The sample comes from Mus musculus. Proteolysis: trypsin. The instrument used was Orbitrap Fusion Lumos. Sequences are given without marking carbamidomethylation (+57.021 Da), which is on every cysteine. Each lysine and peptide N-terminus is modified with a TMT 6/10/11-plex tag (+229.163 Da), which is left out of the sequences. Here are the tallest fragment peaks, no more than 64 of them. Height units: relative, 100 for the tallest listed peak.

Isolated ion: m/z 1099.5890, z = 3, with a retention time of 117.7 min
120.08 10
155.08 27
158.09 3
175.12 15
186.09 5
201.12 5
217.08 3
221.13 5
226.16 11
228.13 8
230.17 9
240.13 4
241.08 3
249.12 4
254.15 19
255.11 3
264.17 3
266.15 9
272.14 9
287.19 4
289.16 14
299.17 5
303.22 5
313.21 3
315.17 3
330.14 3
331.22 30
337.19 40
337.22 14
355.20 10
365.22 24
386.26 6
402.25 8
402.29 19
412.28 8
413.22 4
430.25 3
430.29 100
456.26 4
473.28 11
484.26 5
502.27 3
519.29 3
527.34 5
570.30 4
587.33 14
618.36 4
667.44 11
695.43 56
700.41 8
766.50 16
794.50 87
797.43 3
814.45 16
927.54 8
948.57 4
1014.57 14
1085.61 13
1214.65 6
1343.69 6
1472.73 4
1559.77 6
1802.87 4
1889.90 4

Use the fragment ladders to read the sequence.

With m/z 1099.5890 and charge 3+, the precursor has a neutral mass of 3295.745 Da.

y series, C-terminal residue first, counted from water plus a proton (19.018):
y1 175.12: +156.10 = R
y2 289.16: +114.04 = N
y3 402.25: +113.09 = L/I
y4 473.28: +71.03 = A
y5 587.33: +114.05 = N
y6 700.41: +113.08 = L/I
y7 814.45: +114.04 = N
y8 927.54: +113.09 = L/I
y9 1014.57: +87.03 = S
y10 1085.61: +71.04 = A
y11 1214.65: +129.04 = E
y12 1343.69: +129.04 = E
y13 1472.73: +129.04 = E
y14 1559.77: +87.04 = S
Last y -> MH+ (whole peptide): 1736.98 = a stretch that the mass alone does not identify

In the b series, reading runs from the N-terminus and begins at a proton (1.007):
b1 331.22: +330.21 = T with the terminal +229.16
b2 430.29: +99.07 = V
b3 527.34: +97.05 = P
b5 695.43: +168.09 = maybe A + P; order not shown
b6 794.50: +99.07 = V
b8 948.57: +154.07 = maybe G + P; order not shown

Joining the ladders at b 948.57 and y 1559.77: 789.42 = a stretch that the mass alone does not identify

From these steps alone: TVP<gap 168.09>V<gap 154.07><gap 789.42>SEEEASLNLNALNR. I and L are not distinguished.

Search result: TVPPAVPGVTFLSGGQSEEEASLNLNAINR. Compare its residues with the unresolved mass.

Gap 168.09 -> PA (168.090)
Gap 154.07 -> PG (154.074)
Gap 789.42 -> VTFLSGGQ (789.402)
Calculated mass 3295.725 Da; observed 3295.745 Da.

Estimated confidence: 99%
Fragment ions: 120.08 -> immonium F, 155.08 -> internal-PG, 158.09 -> y1-NH3, 175.12 -> y1, 186.09 -> internal-GQ, 201.12 -> internal-VT, 217.08 -> internal-SE, 221.13 -> internal-TF-CO, 228.13 -> internal-LN, 230.17 -> whole tag, 249.12 -> internal-TF, 254.15 -> internal-VPG, 266.15 -> internal-PPA, 272.14 -> y2-NH3, 289.16 -> y2, 299.17 -> internal-LNA, 303.22 -> a1, 315.17 -> internal-SLN, 330.14 -> internal-SGGQ, 331.22 -> b1, 355.20 -> internal-PGVT, 365.22 -> internal-VPPA, 402.25 -> y3, 402.29 -> a2, 412.28 -> b2-H2O, 413.22 -> internal-NLNA, 430.29 -> b2, 456.26 -> y4-NH3, 473.28 -> y4, 502.27 -> internal-PGVTF, 519.29 -> internal-PPAVPG, 527.34 -> b3, 570.30 -> y5-NH3, 587.33 -> y5, 667.44 -> a5, 695.43 -> b5, 700.41 -> y6, 766.50 -> a6, 794.50 -> b6, 797.43 -> y7-NH3, 814.45 -> y7, 927.54 -> y8, 948.57 -> b8, 1014.57 -> y9, 1085.61 -> y10, 1214.65 -> y11, 1343.69 -> y12, 1472.73 -> y13, 1559.77 -> y14